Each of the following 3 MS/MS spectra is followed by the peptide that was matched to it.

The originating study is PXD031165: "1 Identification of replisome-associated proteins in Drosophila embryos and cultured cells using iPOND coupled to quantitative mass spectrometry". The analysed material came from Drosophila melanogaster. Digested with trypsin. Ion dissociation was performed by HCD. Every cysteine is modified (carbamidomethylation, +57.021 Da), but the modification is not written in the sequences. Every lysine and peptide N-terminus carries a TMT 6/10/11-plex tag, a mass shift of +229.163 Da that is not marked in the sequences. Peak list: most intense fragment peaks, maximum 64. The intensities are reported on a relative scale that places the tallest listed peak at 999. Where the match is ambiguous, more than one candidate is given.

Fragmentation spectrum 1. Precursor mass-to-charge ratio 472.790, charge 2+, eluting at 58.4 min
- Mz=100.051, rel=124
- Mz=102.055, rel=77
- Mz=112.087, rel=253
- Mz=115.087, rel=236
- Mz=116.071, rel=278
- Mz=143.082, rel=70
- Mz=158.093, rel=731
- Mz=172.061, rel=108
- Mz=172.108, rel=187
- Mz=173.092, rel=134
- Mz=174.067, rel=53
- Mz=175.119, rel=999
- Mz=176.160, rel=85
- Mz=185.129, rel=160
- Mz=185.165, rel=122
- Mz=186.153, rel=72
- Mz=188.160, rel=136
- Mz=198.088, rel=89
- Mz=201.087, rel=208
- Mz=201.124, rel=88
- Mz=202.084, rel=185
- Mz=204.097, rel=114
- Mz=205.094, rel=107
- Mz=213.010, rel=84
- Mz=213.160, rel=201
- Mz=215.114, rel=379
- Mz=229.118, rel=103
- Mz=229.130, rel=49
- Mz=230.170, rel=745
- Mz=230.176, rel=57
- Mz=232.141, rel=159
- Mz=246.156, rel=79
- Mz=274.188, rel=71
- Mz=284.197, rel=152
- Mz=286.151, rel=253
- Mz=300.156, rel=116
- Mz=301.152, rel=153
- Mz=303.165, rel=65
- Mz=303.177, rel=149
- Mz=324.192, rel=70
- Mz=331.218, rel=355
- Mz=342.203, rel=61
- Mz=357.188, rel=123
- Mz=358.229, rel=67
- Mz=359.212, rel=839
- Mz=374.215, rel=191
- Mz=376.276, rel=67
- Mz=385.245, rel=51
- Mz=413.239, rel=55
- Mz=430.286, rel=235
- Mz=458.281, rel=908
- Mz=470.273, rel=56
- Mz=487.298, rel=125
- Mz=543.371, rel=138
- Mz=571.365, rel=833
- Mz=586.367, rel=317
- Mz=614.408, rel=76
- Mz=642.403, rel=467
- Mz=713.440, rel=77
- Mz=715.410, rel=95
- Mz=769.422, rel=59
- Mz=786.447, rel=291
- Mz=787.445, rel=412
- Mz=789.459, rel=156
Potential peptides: {"EVLAAGR": "99%"}
Share of listed intensity explained: 70%
Species: Drosophila melanogaster
Precursor neutral mass: 943.565 Da
Peak annotations:
- Mz=100.051, rel=124, ann=?
- Mz=102.055, rel=77, ann=immonium E
- Mz=112.087, rel=253, ann=immonium R-NH3
- Mz=115.087, rel=236, ann=internal-AA-CO
- Mz=116.071, rel=278, ann=?
- Mz=143.082, rel=70, ann=internal-AA
- Mz=158.093, rel=731, ann=y1-NH3
- Mz=172.061, rel=108, ann=?
- Mz=172.108, rel=187, ann=?
- Mz=173.092, rel=134, ann=?
- Mz=174.067, rel=53, ann=?
- Mz=175.119, rel=999, ann=y1
- Mz=176.160, rel=85, ann=?
- Mz=185.129, rel=160, ann=internal-LA
- Mz=185.165, rel=122, ann=internal-VL-CO
- Mz=186.153, rel=72, ann=?
- Mz=188.160, rel=136, ann=?
- Mz=198.088, rel=89, ann=?
- Mz=201.087, rel=208, ann=?
- Mz=201.124, rel=88, ann=?
- Mz=202.084, rel=185, ann=?
- Mz=204.097, rel=114, ann=?
- Mz=205.094, rel=107, ann=?
- Mz=213.010, rel=84, ann=?
- Mz=213.160, rel=201, ann=internal-VL
- Mz=215.114, rel=379, ann=y2-NH3
- Mz=229.118, rel=103, ann=?
- Mz=229.130, rel=49, ann=?
- Mz=230.170, rel=745, ann=whole tag
- Mz=230.176, rel=57, ann=?
- Mz=232.141, rel=159, ann=y2
- Mz=246.156, rel=79, ann=?
- Mz=274.188, rel=71, ann=?
- Mz=284.197, rel=152, ann=internal-VLA
- Mz=286.151, rel=253, ann=y3-NH3
- Mz=300.156, rel=116, ann=?
- Mz=301.152, rel=153, ann=?
- Mz=303.165, rel=65, ann=?
- Mz=303.177, rel=149, ann=y3
- Mz=324.192, rel=70, ann=?
- Mz=331.218, rel=355, ann=a1
- Mz=342.203, rel=61, ann=?
- Mz=357.188, rel=123, ann=y4-NH3
- Mz=358.229, rel=67, ann=?
- Mz=359.212, rel=839, ann=b1
- Mz=374.215, rel=191, ann=y4
- Mz=376.276, rel=67, ann=?
- Mz=385.245, rel=51, ann=?
- Mz=413.239, rel=55, ann=?
- Mz=430.286, rel=235, ann=a2
- Mz=458.281, rel=908, ann=b2
- Mz=470.273, rel=56, ann=y5-NH3
- Mz=487.298, rel=125, ann=y5
- Mz=543.371, rel=138, ann=a3
- Mz=571.365, rel=833, ann=b3
- Mz=586.367, rel=317, ann=y6
- Mz=614.408, rel=76, ann=a4
- Mz=642.403, rel=467, ann=b4
- Mz=713.440, rel=77, ann=b5
- Mz=715.410, rel=95, ann=?
- Mz=769.422, rel=59, ann=?
- Mz=786.447, rel=291, ann=?
- Mz=787.445, rel=412, ann=?
- Mz=789.459, rel=156, ann=?

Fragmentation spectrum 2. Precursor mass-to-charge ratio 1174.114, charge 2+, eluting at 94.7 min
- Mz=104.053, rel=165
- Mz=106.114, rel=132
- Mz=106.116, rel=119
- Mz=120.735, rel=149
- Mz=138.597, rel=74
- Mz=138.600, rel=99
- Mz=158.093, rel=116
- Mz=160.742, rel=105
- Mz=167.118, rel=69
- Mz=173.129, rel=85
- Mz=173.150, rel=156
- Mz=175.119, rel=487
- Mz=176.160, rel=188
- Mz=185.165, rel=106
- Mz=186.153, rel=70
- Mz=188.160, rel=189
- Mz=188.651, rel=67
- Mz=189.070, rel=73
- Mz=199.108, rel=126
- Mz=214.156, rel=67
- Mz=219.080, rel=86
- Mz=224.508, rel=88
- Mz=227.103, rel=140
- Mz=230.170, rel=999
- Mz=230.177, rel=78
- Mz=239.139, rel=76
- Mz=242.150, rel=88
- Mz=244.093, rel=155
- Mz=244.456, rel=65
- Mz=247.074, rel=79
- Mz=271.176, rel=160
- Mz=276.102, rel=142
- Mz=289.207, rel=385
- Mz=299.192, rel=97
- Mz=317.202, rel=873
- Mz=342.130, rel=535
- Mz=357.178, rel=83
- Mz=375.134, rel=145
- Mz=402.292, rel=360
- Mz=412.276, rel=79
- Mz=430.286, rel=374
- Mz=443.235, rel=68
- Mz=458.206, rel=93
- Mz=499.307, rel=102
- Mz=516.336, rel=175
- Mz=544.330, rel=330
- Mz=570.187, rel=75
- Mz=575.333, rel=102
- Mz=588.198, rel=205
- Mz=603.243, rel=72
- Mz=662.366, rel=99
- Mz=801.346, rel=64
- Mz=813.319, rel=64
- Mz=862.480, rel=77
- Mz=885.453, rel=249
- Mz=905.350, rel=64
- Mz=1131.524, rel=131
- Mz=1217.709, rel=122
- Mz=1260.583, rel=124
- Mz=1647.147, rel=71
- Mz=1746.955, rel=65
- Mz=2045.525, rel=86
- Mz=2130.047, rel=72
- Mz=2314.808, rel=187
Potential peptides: {"SLNPEDMDQLISISGMVIR": "99%"}
Share of listed intensity explained: 60%
Species: Drosophila melanogaster
Precursor neutral mass: 2346.213 Da
Peak annotations:
- Mz=104.053, rel=165, ann=immonium M
- Mz=106.114, rel=132, ann=?
- Mz=106.116, rel=119, ann=?
- Mz=120.735, rel=149, ann=?
- Mz=138.597, rel=74, ann=?
- Mz=138.600, rel=99, ann=?
- Mz=158.093, rel=116, ann=y1-NH3
- Mz=160.742, rel=105, ann=?
- Mz=167.118, rel=69, ann=?
- Mz=173.129, rel=85, ann=?
- Mz=173.150, rel=156, ann=?
- Mz=175.119, rel=487, ann=y1
- Mz=176.160, rel=188, ann=?
- Mz=185.165, rel=106, ann=?
- Mz=186.153, rel=70, ann=?
- Mz=188.160, rel=189, ann=?
- Mz=188.651, rel=67, ann=?
- Mz=189.070, rel=73, ann=?
- Mz=199.108, rel=126, ann=?
- Mz=214.156, rel=67, ann=?
- Mz=219.080, rel=86, ann=?
- Mz=224.508, rel=88, ann=?
- Mz=227.103, rel=140, ann=?
- Mz=230.170, rel=999, ann=whole tag
- Mz=230.177, rel=78, ann=?
- Mz=239.139, rel=76, ann=?
- Mz=242.150, rel=88, ann=?
- Mz=244.093, rel=155, ann=?
- Mz=244.456, rel=65, ann=?
- Mz=247.074, rel=79, ann=?
- Mz=271.176, rel=160, ann=y2-NH3
- Mz=276.102, rel=142, ann=internal-SGM
- Mz=289.207, rel=385, ann=a1
- Mz=299.192, rel=97, ann=?
- Mz=317.202, rel=873, ann=b1
- Mz=342.130, rel=535, ann=internal-PED
- Mz=357.178, rel=83, ann=internal-DQL
- Mz=375.134, rel=145, ann=internal-MDQ
- Mz=402.292, rel=360, ann=a2
- Mz=412.276, rel=79, ann=b2-H2O
- Mz=430.286, rel=374, ann=b2
- Mz=443.235, rel=68, ann=?
- Mz=458.206, rel=93, ann=?
- Mz=499.307, rel=102, ann=?
- Mz=516.336, rel=175, ann=a3
- Mz=544.330, rel=330, ann=b3
- Mz=570.187, rel=75, ann=?
- Mz=575.333, rel=102, ann=y5
- Mz=588.198, rel=205, ann=internal-PEDMD
- Mz=603.243, rel=72, ann=?
- Mz=662.366, rel=99, ann=y6
- Mz=801.346, rel=64, ann=?
- Mz=813.319, rel=64, ann=?
- Mz=862.480, rel=77, ann=y8
- Mz=885.453, rel=249, ann=b6
- Mz=905.350, rel=64, ann=?
- Mz=1131.524, rel=131, ann=b8
- Mz=1217.709, rel=122, ann=?
- Mz=1260.583, rel=124, ann=?
- Mz=1647.147, rel=71, ann=?
- Mz=1746.955, rel=65, ann=?
- Mz=2045.525, rel=86, ann=?
- Mz=2130.047, rel=72, ann=?
- Mz=2314.808, rel=187, ann=?

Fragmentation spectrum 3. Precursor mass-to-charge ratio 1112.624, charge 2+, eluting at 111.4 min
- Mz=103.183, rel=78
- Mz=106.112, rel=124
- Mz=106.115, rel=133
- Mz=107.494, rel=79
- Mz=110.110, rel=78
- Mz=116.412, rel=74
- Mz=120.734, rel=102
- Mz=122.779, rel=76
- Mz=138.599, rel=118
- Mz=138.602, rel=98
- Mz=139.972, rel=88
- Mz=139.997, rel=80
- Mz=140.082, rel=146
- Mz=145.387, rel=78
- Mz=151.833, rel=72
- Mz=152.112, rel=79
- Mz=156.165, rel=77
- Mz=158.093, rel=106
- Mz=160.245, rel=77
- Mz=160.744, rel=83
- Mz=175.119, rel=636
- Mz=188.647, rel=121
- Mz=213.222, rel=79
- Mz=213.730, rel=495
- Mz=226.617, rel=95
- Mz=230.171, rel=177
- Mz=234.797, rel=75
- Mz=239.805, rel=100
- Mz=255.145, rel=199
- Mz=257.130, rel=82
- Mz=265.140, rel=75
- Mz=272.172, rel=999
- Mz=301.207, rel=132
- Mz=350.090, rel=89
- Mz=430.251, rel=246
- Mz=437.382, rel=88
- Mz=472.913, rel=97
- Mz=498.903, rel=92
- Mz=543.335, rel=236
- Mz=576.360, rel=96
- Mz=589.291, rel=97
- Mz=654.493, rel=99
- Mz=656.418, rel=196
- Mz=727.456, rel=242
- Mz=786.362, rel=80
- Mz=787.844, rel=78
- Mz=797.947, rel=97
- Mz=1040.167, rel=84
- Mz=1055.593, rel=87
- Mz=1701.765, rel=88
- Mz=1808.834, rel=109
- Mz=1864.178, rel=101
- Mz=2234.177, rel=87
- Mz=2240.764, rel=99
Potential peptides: {"AELLALAENLIQSELDPR": "90%"}
Share of listed intensity explained: 42%
Species: Drosophila melanogaster
Precursor neutral mass: 2223.233 Da
Peak annotations:
- Mz=103.183, rel=78, ann=?
- Mz=106.112, rel=124, ann=?
- Mz=106.115, rel=133, ann=?
- Mz=107.494, rel=79, ann=?
- Mz=110.110, rel=78, ann=?
- Mz=116.412, rel=74, ann=?
- Mz=120.734, rel=102, ann=?
- Mz=122.779, rel=76, ann=?
- Mz=138.599, rel=118, ann=?
- Mz=138.602, rel=98, ann=?
- Mz=139.972, rel=88, ann=?
- Mz=139.997, rel=80, ann=?
- Mz=140.082, rel=146, ann=?
- Mz=145.387, rel=78, ann=?
- Mz=151.833, rel=72, ann=?
- Mz=152.112, rel=79, ann=?
- Mz=156.165, rel=77, ann=?
- Mz=158.093, rel=106, ann=y1-NH3
- Mz=160.245, rel=77, ann=?
- Mz=160.744, rel=83, ann=?
- Mz=175.119, rel=636, ann=y1
- Mz=188.647, rel=121, ann=?
- Mz=213.222, rel=79, ann=?
- Mz=213.730, rel=495, ann=?
- Mz=226.617, rel=95, ann=?
- Mz=230.171, rel=177, ann=whole tag
- Mz=234.797, rel=75, ann=?
- Mz=239.805, rel=100, ann=?
- Mz=255.145, rel=199, ann=y2-NH3
- Mz=257.130, rel=82, ann=?
- Mz=265.140, rel=75, ann=?
- Mz=272.172, rel=999, ann=y2
- Mz=301.207, rel=132, ann=b1
- Mz=350.090, rel=89, ann=?
- Mz=430.251, rel=246, ann=b2
- Mz=437.382, rel=88, ann=?
- Mz=472.913, rel=97, ann=?
- Mz=498.903, rel=92, ann=?
- Mz=543.335, rel=236, ann=b3
- Mz=576.360, rel=96, ann=?
- Mz=589.291, rel=97, ann=?
- Mz=654.493, rel=99, ann=?
- Mz=656.418, rel=196, ann=b4
- Mz=727.456, rel=242, ann=b5
- Mz=786.362, rel=80, ann=?
- Mz=787.844, rel=78, ann=?
- Mz=797.947, rel=97, ann=?
- Mz=1040.167, rel=84, ann=?
- Mz=1055.593, rel=87, ann=?
- Mz=1701.765, rel=88, ann=?
- Mz=1808.834, rel=109, ann=?
- Mz=1864.178, rel=101, ann=?
- Mz=2234.177, rel=87, ann=?
- Mz=2240.764, rel=99, ann=?